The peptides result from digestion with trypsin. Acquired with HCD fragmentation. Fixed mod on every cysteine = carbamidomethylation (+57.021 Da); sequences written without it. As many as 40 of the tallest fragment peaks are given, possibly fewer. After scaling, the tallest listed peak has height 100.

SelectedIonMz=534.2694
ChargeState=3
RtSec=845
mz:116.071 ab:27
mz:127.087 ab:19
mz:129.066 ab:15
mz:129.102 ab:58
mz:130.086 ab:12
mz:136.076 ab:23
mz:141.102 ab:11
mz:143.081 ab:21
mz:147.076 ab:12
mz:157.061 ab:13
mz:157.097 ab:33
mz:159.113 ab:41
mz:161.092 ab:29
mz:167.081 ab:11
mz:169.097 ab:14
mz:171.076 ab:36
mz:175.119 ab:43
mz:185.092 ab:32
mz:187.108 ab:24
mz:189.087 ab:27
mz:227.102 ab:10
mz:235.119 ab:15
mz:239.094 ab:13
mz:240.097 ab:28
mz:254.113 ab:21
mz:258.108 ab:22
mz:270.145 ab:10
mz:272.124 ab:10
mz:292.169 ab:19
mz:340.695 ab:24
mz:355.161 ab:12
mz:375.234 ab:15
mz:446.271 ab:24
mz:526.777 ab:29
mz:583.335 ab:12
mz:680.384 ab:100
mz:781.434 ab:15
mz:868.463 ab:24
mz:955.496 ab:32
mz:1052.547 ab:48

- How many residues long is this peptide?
  16 residues.

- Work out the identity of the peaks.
  175.119,y1
375.234,y3
446.271,y4
583.335,y5
292.169,y5(2+)
680.384,y6
340.695,y6(2+)
781.434,y7
868.463,y8
955.496,y9
1052.547,y10
526.777,y10(2+)
187.108,b2
169.097,b2-H2O
270.145,b3-H2O
159.113,a2
157.097,internal SP-CO
161.092,internal ST-CO
167.081,internal SP-H2O
171.076,internal ST-H2O
185.092,internal SP
189.087,internal ST
235.119,internal PH
254.113,internal SSP-H2O
272.124,internal SSP

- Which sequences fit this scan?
  VSTSSSPSSTPHASLR
Estimated probability: 99%

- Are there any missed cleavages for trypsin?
  There are none.

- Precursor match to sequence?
  Compared with the calculated m/z (534.2690), the error amounts to +0.7 ppm.

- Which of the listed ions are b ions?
  b2.

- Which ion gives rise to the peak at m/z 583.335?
  Peak at m/z 583.335, assigned y5: the last 5 residues (HASLR), charge 1+.